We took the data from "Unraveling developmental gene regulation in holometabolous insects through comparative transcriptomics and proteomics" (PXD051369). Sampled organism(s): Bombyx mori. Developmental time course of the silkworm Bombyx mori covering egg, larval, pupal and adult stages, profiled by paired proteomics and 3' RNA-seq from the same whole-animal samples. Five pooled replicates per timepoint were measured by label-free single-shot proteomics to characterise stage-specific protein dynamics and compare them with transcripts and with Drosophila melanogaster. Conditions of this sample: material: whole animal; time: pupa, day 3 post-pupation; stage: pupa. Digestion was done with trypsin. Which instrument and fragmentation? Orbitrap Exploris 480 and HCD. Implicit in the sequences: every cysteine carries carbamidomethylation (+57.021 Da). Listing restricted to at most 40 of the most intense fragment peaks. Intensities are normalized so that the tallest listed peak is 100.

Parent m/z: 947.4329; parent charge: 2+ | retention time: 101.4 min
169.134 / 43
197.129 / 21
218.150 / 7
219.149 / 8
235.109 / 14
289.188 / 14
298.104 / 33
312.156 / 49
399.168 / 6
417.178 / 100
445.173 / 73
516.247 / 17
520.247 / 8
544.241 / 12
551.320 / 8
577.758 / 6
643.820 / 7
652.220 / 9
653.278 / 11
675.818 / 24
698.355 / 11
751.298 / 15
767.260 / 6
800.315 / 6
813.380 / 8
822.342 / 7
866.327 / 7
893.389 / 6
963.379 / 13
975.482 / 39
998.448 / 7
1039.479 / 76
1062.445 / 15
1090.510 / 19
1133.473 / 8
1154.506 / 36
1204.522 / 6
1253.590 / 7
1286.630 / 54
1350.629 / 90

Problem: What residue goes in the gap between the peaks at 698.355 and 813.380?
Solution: The gap is 115.025, which matches aspartate (D), residue mass 115.027.

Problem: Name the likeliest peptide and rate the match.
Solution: [-17.0265]-QADFVPVDPEDM[+15.9949]YVAAK
How sure: 99%

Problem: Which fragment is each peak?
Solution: 417.178 (a4), 1350.629 (y12), 1039.479 (y9), 445.173 (b4), 1286.630 (y12-CH4SO), 312.156 (int(PVD)), 169.134 (int(VP-CO)), 975.482 (y9-CH4SO), 1154.506 (y10), 298.104 (b3), 675.818 (y12++), 197.129 (int(VP)), 1090.510 (y10-CH4SO), 516.247 (a5), 751.298 (int(PEDM[+15.9949]YV)), 289.188 (y3), 544.241 (b5), 653.278 (int(PVDPED)), 698.355 (y6), 520.247 (y9++), 813.380 (y7), 551.320 (y5), 218.150 (y2), 643.820 (y12-CH4SO++), 577.758 (y10++)

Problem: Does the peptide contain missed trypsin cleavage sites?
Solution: Missed sites: 0.

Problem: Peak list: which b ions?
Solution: b3, b4 and b5.